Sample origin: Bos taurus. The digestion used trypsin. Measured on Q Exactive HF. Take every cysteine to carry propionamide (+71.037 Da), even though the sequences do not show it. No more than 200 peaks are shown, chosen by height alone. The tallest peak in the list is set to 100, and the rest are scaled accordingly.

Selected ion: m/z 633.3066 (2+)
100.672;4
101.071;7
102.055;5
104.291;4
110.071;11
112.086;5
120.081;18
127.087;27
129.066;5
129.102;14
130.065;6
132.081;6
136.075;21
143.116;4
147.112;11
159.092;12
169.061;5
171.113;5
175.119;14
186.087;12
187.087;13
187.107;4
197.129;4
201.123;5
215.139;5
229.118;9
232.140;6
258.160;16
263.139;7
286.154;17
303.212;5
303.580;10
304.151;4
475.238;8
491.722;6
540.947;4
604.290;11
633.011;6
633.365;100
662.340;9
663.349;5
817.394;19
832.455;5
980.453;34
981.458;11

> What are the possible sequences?
VWYNVENWR
Est. probability: 99%
Alternative assignments: -

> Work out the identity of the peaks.
175.119: y1+, 475.238: y3+, 604.290: y4+, 817.394: y6+, 980.453: y7+, 286.154: b2+, 662.340: b5+, 258.160: a2+, 201.123: int VE-CO, 229.118: int VE, 102.055: Imm-E, 112.086: Imm-R-NH3, 136.075: Imm-Y, 159.092: Imm-W, 663.349: b5+ isotope, 981.458: y7+ isotope